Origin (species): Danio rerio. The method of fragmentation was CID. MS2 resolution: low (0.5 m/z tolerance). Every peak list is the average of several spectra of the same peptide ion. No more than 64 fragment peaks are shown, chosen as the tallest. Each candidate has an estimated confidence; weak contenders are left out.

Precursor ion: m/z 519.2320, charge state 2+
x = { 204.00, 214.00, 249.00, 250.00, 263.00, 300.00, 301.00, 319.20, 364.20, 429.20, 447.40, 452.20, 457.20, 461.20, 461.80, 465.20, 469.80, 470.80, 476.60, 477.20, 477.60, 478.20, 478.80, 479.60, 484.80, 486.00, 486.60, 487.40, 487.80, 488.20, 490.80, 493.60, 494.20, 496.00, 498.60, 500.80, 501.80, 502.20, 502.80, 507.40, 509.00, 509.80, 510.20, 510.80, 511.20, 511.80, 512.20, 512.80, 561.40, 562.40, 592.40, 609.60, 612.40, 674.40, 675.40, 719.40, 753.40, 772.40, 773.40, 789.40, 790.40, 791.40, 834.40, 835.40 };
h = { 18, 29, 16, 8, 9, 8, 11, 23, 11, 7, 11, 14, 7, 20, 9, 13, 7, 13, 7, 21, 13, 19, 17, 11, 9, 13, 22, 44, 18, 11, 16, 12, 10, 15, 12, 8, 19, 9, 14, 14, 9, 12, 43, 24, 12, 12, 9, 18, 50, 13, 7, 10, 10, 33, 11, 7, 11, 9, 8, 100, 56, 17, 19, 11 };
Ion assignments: 249.00 b2 | 319.20 y3 | 364.20 b3 | 429.20 y4-H2O | 477.20 b4 | 510.20 precursor-H2O²⁺ | 561.40 y5 | 562.40 y5+i | 674.40 y6 | 675.40 y6+i | 719.40 b6 | 772.40 y7-NH3 | 789.40 y7 | 790.40 y7+i | 834.40 b7 | 835.40 b7+i
Proposed peptides:
1. TM(ox)DLNQDGK, confident, 99%
Chemical formula: C40H68N12O18S; Theoretical neutral mass: 1036.4495 Da; Bond coverage: 5 of 8; Protein: Plastin-2 (lcp1, Q6P698); Residues: 60-68; Protein's organism: Danio rerio; Residues the ladder does not order: T1-M2, N5-Q6, G8-K9